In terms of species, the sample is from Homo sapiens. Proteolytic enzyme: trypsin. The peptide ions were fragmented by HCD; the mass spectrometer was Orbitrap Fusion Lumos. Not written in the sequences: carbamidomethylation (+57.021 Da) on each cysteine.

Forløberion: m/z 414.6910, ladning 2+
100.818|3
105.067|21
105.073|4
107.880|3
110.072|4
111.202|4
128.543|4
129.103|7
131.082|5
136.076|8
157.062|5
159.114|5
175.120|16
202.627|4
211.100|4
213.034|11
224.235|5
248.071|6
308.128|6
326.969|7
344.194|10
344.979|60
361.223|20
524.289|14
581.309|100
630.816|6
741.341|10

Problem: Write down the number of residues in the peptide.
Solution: Peptide length = 7 residues.

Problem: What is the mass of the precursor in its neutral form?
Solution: 827.367 Da, which is the difference m/z − 1.00728 multiplied by 2.

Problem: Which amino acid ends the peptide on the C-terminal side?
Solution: That is arginine (R).

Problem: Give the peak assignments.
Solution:
y1 +R 175.120
y3 +SV 361.223
y4 +Y 524.289
y5 +G 581.309
y6 +C 741.341
b2 +SC 248.071
y3-NH3 344.194
internal GYS 308.128
imm(Y) 136.076

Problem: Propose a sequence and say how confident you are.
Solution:
1. SCGYSVR (0.99)

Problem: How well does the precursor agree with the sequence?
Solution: The calculated value is m/z 414.6871, and the resulting error is +9.5 ppm.

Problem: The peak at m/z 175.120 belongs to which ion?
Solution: The peak at m/z 175.120 comes from y1, that is, the last residue (R), charge 1+.